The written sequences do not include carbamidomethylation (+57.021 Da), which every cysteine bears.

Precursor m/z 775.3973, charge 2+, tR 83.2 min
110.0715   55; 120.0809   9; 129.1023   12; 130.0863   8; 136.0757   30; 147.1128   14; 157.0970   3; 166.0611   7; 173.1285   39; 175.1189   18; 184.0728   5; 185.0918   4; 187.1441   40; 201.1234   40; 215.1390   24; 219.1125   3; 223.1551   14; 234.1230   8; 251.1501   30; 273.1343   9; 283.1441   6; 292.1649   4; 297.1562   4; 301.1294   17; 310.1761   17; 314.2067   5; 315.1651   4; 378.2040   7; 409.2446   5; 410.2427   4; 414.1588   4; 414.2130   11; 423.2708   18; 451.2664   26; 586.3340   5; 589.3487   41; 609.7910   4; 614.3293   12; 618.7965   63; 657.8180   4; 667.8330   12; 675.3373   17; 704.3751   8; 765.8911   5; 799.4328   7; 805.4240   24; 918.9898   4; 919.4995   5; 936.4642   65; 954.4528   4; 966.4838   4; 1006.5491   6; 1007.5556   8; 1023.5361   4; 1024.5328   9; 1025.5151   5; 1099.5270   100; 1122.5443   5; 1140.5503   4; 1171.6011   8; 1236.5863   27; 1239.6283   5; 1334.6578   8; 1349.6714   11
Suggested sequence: TVLHYMTDGMLLR
ID confidence: 99%
Other candidates: nothing close
Theoretical neutral mass: 1548.7793 Da
Precursor mass error: +0.5 ppm
Share of listed intensity explained: 70%
Protein: RNA helicase (A0A0F7SPM9)
Species: Phaffia rhodozyma
Precursor neutral mass: 1548.780 Da
Order not fixed by the main ion series: T1-V2, G9-L12
Peak assignments:
Imm-H: 110.0715
Imm-Y: 136.0757
a2: 173.1285
y1: 175.1189
b2: 201.1234
internal LH-CO: 223.1551
internal LH: 251.1501
internal HY-CO: 273.1343
internal HY: 301.1294
b3: 314.2067
internal LHY: 414.2130
a4: 423.2708
b4: 451.2664
a5: 586.3340
y5: 589.3487
y10-H2O++: 609.7910
b5: 614.3293
y10++: 618.7965
y11++: 675.3373
y6: 704.3751
y7: 805.4240
y8: 936.4642
y9: 1099.5270
y10: 1236.5863
y11: 1349.6714

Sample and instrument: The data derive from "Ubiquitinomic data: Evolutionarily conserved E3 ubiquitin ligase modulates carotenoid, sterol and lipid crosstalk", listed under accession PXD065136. Taxon: Phaffia rhodozyma. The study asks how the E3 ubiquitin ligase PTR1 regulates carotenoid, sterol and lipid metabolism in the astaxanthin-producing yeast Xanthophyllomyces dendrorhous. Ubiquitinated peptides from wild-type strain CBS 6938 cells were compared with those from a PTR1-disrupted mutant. Recorded for this sample: strain: CBS 6938; genotype: wild type; material: cells; time: 12 h culture; extract: K-ε-GG ubiquitin remnant peptide enrichment. Proteolysis: trypsin. The peptide ions were fragmented by HCD; the mass spectrometer was Q Exactive HF-X.